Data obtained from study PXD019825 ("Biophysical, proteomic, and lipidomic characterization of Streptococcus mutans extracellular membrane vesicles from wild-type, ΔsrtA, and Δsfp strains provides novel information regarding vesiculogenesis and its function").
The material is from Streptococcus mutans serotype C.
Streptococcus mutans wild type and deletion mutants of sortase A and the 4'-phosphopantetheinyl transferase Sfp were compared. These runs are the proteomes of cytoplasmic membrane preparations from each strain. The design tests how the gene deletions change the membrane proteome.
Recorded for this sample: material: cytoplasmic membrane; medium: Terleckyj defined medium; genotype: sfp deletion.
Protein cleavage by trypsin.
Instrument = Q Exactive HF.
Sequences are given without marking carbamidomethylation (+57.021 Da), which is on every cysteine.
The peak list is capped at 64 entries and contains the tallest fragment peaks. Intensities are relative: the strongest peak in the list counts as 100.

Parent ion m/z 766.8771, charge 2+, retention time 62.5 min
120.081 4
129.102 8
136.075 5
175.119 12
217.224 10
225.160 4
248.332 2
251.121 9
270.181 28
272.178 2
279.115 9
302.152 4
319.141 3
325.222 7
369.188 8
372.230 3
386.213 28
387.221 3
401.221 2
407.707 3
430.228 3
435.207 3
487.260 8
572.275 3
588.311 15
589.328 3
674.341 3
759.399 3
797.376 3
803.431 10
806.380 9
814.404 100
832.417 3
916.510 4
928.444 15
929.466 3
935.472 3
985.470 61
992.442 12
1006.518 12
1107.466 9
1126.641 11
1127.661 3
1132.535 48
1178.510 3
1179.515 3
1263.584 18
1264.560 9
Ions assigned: {"120.081": "immonium F", "129.102": "a2", "175.119": "y1", "251.121": "MF-CO internal", "270.181": "b3", "279.115": "MF internal", "302.152": "GIM internal", "319.141": "FGN internal", "369.188": "y4-NH3", "386.213": "y4", "401.221": "b4", "407.707": "y8^2+", "487.260": "y5", "588.311": "y6", "797.376": "y8-NH3", "814.404": "y8", "928.444": "y9", "985.470": "y10", "1132.535": "y11", "1263.584": "y12"}
Leading candidate: VGIMFGNPETTPGGR
Confidence in the match: secure
Other contenders: nothing close
Modified residues: none | Formula: C66H105N19O21S | Calculated monoisotopic mass: 1531.7453 Da | Precursor error: -3.7 ppm | Intensity explained: 72% | Bond coverage: 9 of 14 | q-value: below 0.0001 | Protein match: Protein RecA (recA, P27624) | Protein positions: 212-226 | Order taken from the database: V1-I3, P8-E9, P12-G14
Probable second peptide in the scan: IIAHSVQDAALADGEGCLSVDR (3+), giving y5 589.328, y7 806.380, y9 992.442, y10 1107.466, y11 1178.510